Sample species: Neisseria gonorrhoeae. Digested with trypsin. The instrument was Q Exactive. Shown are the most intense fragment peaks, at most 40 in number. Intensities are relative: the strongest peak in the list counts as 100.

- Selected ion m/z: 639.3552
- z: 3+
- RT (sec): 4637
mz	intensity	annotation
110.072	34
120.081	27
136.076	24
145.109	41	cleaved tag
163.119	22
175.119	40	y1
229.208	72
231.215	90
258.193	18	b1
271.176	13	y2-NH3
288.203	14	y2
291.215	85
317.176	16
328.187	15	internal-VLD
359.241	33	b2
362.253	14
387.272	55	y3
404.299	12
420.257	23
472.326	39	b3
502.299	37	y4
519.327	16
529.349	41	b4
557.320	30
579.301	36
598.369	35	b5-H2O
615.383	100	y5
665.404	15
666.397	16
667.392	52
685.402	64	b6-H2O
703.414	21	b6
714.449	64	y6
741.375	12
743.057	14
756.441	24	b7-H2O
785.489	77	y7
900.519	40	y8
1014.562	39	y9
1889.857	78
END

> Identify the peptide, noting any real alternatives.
{"[iTRAQ4plex]-ITIGSSAQNDAVLDVIR": "secure"}

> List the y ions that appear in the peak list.
y1, y2, y3, y4, y5, y6, y7, y8 and y9.

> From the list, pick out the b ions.
b1, b2, b3, b4 and b6.

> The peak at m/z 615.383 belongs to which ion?
Assignment for m/z 615.383: y5, i.e. the last 5 residues (LDVIR), charge 1+.